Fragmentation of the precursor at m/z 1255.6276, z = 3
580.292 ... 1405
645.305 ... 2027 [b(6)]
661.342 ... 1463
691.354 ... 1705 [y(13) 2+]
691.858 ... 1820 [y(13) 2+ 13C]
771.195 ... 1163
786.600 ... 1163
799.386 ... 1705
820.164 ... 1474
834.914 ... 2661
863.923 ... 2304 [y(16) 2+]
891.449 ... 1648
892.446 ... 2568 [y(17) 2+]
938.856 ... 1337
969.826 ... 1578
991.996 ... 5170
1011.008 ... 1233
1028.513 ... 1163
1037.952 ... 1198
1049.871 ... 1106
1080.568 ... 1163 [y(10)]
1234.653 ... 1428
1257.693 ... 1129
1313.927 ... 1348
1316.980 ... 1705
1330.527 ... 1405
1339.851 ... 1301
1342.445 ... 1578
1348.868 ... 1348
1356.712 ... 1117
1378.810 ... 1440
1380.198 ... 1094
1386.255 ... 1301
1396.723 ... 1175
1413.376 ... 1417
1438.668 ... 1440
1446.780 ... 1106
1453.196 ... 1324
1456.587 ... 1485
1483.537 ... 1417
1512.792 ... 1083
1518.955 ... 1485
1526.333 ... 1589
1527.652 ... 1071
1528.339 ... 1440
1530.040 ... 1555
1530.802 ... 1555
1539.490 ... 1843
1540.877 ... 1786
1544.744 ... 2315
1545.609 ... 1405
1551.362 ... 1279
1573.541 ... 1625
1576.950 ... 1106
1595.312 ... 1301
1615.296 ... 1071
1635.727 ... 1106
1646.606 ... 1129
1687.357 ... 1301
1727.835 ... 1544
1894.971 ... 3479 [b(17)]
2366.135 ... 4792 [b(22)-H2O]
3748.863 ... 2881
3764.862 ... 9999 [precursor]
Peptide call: TDSLEVEM[+15.9949]TSYVLLALLSGPTM[+15.9949]PGFGLDYSTGIVR (confidence 0.60) / something else (confidence 0.40)
Neutral mass: 3763.861 Da

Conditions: The enzyme used for digestion was trypsin. For these measurements the instrument was timsTOF Pro.